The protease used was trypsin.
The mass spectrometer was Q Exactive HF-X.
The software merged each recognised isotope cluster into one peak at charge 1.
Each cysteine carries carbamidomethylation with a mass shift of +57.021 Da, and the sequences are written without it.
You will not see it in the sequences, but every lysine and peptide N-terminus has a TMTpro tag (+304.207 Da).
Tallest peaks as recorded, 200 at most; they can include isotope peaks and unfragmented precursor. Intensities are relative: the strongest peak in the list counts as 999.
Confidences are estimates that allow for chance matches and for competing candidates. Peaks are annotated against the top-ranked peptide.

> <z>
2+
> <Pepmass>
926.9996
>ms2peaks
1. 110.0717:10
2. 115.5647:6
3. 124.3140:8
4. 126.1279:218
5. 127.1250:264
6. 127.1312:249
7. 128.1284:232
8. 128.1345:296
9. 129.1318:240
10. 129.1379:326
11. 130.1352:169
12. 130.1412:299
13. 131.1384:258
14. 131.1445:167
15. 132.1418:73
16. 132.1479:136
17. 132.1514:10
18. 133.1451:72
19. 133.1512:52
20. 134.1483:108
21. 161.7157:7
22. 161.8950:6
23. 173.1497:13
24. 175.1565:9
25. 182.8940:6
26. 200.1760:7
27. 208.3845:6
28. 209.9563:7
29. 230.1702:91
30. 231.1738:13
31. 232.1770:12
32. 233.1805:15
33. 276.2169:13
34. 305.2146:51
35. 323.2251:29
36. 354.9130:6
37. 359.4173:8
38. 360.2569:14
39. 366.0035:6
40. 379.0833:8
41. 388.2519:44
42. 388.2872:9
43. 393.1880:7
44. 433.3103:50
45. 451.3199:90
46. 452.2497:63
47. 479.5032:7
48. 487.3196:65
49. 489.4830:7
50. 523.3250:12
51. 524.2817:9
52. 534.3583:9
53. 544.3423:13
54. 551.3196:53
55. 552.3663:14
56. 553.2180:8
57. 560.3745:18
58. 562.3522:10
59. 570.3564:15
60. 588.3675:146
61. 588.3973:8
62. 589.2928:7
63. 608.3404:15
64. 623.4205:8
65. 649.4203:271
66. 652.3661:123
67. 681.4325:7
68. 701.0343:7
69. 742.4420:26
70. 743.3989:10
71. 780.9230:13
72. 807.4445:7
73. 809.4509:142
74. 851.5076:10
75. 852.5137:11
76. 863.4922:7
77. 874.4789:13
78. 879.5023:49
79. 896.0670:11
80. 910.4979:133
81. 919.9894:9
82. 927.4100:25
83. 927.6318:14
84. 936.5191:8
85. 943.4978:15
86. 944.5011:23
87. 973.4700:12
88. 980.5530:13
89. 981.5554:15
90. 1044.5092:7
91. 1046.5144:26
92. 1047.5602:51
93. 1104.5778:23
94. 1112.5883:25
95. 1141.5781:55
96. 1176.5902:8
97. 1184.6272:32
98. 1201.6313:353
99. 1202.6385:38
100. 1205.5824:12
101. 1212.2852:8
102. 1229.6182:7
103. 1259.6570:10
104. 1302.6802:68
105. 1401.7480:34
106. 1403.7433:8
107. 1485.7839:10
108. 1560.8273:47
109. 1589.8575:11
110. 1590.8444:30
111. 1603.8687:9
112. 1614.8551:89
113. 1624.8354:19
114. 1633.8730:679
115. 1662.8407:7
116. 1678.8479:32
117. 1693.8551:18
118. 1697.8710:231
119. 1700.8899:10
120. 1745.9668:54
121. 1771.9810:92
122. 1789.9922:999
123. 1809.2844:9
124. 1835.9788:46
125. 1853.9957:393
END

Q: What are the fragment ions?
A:
  451.3199 y1 +K
  552.3663 y2 +T
  649.4203 y3 +P
  809.4509 y4 +C
  910.4979 y5 +T
  1047.5602 y6 +H
  524.2817 y6(2+)
  1104.5778 y7 +G
  1201.6313 y8 +P
  1302.6802 y9 +T
  1401.7480 y10 +V
  452.2497 b1 +M(ox)
  551.3196 b2 +V
  652.3661 b3 +T
  943.4978 b6 +PGH
  433.3103 y1-H2O
  534.3583 y2-H2O
  487.3196 b2-CH4SO
  588.3675 b3-CH4SO
  742.4420 b5-CH4SO
  879.5023 b6-CH4SO
  980.5530 b7-CH4SO
  523.3250 a2
  393.1880 internal-TPGH
  553.2180 internal-PGHTC
  110.0717 Imm-H
  305.2146 whole tag
  126.1279 tag reporter
  127.1250 tag reporter
  127.1312 tag reporter
  128.1284 tag reporter
  128.1345 tag reporter
  129.1318 tag reporter
  129.1379 tag reporter
  130.1352 tag reporter
  130.1412 tag reporter
  131.1384 tag reporter
  131.1445 tag reporter
  132.1418 tag reporter
  132.1479 tag reporter
  132.1514 tag reporter
  133.1451 tag reporter
  133.1512 tag reporter
  134.1483 tag reporter
  981.5554 b7-CH4SO 13C
  1202.6385 y8 13C

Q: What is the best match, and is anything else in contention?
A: M(ox)VTPGHTCPTK (99%)

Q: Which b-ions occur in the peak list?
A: b1, b2, b3 and b6.

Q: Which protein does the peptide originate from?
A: Fructose-bisphosphate aldolase (ALDOC, A0A9F2RCU9), residues 242 to 252.